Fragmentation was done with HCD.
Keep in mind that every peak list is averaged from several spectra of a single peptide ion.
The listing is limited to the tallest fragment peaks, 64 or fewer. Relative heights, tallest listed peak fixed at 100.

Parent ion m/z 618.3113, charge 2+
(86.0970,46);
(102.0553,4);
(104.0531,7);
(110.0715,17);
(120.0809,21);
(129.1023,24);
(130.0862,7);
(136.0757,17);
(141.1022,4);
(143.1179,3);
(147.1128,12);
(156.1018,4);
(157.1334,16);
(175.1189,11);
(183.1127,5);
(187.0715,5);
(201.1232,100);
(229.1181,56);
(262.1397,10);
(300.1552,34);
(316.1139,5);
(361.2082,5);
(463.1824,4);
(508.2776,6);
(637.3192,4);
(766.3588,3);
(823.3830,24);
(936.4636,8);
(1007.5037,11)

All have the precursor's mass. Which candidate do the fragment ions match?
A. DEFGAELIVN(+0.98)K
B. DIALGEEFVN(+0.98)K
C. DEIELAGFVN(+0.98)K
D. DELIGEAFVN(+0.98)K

Selected: B, DIALGEEFVN(+0.98)K.

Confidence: almost certain, 99%
Ions assigned:
imm L/I	86.0970
imm E	102.0553
imm F	120.0809
y1-H2O	129.1023
y1-NH3	130.0862
y1	147.1128
GE internal	187.0715
a2	201.1232
b2	229.1181
y2	262.1397
b3	300.1552
GEE internal	316.1139
y3	361.2082
GEEF internal	463.1824
y4	508.2776
y5	637.3192
y6	766.3588
y7	823.3830
y8	936.4636
y9	1007.5037